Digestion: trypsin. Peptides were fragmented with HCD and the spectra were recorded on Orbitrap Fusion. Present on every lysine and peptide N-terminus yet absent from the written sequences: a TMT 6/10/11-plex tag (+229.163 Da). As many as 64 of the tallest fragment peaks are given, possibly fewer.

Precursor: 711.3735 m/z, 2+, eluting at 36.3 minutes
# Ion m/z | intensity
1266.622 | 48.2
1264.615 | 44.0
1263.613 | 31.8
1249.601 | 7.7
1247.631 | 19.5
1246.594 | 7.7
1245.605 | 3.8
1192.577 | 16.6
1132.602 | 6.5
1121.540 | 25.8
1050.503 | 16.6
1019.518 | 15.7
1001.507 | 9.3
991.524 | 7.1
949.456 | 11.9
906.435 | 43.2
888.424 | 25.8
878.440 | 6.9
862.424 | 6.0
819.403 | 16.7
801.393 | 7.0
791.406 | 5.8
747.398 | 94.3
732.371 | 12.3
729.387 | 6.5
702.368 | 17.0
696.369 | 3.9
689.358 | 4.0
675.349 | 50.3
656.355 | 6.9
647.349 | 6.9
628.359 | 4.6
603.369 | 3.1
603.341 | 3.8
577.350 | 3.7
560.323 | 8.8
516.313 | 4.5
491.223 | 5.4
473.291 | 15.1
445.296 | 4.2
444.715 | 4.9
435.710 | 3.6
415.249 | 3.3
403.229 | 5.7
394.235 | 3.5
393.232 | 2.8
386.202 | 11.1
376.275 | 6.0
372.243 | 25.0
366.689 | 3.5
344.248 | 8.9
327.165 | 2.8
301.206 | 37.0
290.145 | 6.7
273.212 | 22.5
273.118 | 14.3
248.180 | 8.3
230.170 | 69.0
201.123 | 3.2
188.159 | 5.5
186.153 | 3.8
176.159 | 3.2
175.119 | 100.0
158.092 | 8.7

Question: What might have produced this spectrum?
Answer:
1. AATSDGSSILDR [0.99]

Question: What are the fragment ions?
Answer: 175.119 -> y1, 290.145 -> y2, 403.229 -> y3, 516.313 -> y4, 603.341 -> y5, 747.398 -> y7, 862.424 -> y8, 949.456 -> y9, 1050.503 -> y10, 1121.540 -> y11, 301.206 -> b1, 372.243 -> b2, 473.291 -> b3, 560.323 -> b4, 675.349 -> b5, 732.371 -> b6, 819.403 -> b7, 906.435 -> b8, 1019.518 -> b9, 1132.602 -> b10, 1247.631 -> b11, 158.092 -> y1-NH3, 273.118 -> y2-NH3, 386.202 -> y3-NH3, 729.387 -> y7-H2O, 801.393 -> b7-H2O, 888.424 -> b8-H2O, 1001.507 -> b9-H2O, 273.212 -> a1, 344.248 -> a2, 445.296 -> a3, 791.406 -> a7, 878.440 -> a8, 991.524 -> a9, 702.368 -> precursor-H2O++, 201.123 -> int(SI), 230.170 -> whole tag

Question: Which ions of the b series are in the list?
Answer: b1, b2, b3, b4, b5, b6, b7, b8, b9, b10 and b11.